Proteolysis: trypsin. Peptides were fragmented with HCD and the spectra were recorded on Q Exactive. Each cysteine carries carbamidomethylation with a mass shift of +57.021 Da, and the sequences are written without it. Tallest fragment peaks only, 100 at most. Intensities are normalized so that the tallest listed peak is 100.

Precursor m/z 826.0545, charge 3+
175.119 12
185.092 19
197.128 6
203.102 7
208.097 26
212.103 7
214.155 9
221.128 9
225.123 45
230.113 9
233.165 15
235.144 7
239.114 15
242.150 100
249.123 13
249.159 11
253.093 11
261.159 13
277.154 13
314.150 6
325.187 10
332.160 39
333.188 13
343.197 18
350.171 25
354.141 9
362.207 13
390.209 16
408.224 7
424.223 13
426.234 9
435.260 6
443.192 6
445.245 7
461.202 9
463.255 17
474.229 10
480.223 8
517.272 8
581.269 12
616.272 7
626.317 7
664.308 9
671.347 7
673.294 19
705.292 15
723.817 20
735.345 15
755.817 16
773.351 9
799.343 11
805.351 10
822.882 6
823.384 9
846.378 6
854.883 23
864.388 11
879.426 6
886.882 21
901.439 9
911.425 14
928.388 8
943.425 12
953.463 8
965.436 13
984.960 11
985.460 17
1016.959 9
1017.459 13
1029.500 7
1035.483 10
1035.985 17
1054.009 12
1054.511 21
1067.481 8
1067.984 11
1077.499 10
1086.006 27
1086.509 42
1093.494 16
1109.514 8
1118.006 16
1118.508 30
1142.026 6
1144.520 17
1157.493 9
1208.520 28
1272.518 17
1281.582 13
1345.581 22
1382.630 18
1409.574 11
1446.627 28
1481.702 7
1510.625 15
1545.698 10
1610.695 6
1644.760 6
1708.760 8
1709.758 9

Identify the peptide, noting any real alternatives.
#1 LQTTFIYVTHDQTEAM(+15.99)TM(+15.99)GTR, 0.99

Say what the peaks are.
175.119 = y1, 214.155 = a2, 225.123 = b2-NH3, 242.150 = b2, 325.187 = b3-H2O, 332.160 = internal TTF-H2O, 333.188 = y3, 343.197 = b3, 350.171 = internal TTF, 354.141 = internal THD, 362.207 = internal TFI, 424.223 = internal FIY, 426.234 = b4-H2O, 463.255 = internal TTFI, 480.223 = y4, 517.272 = y5-CH4SO, 581.269 = y5, 664.308 = y6-CH4SO, 673.294 = y12-CH4SO++, 705.292 = y12++, 723.817 = y13-CH4SO++, 735.345 = y7-CH4SO, 755.817 = y13++, 773.351 = y14-CH4SO++, 799.343 = y7, 805.351 = y14++, 854.883 = y15-CH4SO++, 864.388 = y8-CH4SO, 886.882 = y15++, 911.425 = y16-CH4SO++, 928.388 = y8, 943.425 = y16++, 965.436 = y9-CH4SO, 984.960 = y17-CH4SO++, 985.460 = y17-CH4SO++ iso1, 1016.959 = y17++, 1017.459 = y17++ iso1, 1035.483 = y18-CH4SO++, 1035.985 = y18-CH4SO++ iso1, 1067.481 = y18++, 1067.984 = y18++ iso1, 1086.006 = y19-CH4SO++, 1086.509 = y19-CH4SO++ iso1, 1093.494 = y10-CH4SO, 1118.006 = y19++, 1118.508 = y19++ iso1, 1157.493 = y10, 1208.520 = y11-CH4SO, 1272.518 = y11, 1345.581 = y12-CH4SO, 1409.574 = y12, 1446.627 = y13-CH4SO, 1510.625 = y13, 1545.698 = y14-CH4SO, 1708.760 = y15-CH4SO, 1709.758 = y15-CH4SO iso1

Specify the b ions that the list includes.
b2 and b3.